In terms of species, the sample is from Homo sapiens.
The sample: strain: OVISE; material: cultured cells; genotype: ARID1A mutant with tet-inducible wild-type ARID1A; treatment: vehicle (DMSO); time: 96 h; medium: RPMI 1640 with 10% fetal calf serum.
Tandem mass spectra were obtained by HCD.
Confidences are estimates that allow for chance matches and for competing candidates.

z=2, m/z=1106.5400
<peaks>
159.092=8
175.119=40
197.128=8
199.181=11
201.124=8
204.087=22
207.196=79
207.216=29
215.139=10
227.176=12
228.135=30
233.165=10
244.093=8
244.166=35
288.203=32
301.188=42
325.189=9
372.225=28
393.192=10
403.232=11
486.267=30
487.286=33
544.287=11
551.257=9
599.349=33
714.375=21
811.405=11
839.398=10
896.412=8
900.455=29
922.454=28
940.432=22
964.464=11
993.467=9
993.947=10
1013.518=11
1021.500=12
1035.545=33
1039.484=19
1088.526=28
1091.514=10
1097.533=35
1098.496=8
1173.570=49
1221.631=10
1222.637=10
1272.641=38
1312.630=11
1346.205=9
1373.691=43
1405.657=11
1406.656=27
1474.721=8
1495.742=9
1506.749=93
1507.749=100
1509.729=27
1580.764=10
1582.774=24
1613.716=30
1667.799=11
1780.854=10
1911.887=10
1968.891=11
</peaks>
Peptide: LLSASDDHTVC(cam)LWDINAGPK, 0.99
Theoretical neutral mass: 2211.0630 Da
Precursor error: +1.1 ppm
Intensity explained: 37%
Measured neutral mass: 2211.065 Da
Labelled peaks:
W immonium	159.092
a2	199.181
b2	227.176
y2	244.166
y3	301.188
y4	372.225
y5	486.267
y6	599.349
y7	714.375
b8	839.398
y8	900.455
b9	940.432
y18²⁺	993.467
b10-H2O	1021.500
precursor-H2O²⁺	1097.533
y10	1173.570
y11	1272.641
b12	1312.630
y12	1373.691
b14	1613.716
b17	1911.887
b18	1968.891